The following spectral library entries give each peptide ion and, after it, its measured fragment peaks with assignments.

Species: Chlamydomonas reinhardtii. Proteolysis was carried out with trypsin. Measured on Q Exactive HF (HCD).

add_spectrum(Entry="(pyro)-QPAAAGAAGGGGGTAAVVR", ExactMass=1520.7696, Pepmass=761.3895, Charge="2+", MZ=[155.081,175.118,200.102,252.132,271.140,274.186,280.128,302.768,306.143,323.170,351.114,351.164,373.254,377.177,422.202,444.289,451.227,479.222,511.219,515.328,550.259,621.295,673.393,707.072,730.415,786.368,787.441,844.463,846.437,884.445,901.481,910.433,911.430,912.414,972.517,1043.546,1082.553,1100.578,1171.604,1173.622], i=[3,16,7,26,6,10,11,4,5,35,4,81,9,3,48,6,7,81,4,7,30,7,8,3,7,3,16,25,3,4,100,3,3,3,77,19,4,68,14,4], label=["","y1","internal AAG","a3","internal AAAG","y2","b3","","","a4","","b4","y3","","b5","y4","a6","b6","","y5","b7","b8","y7","","y8","","y9","y10","","y11-NH3","y11","","","","y12","y13","y14-H2O","y14","y15",""])
Confidence in the match: 99%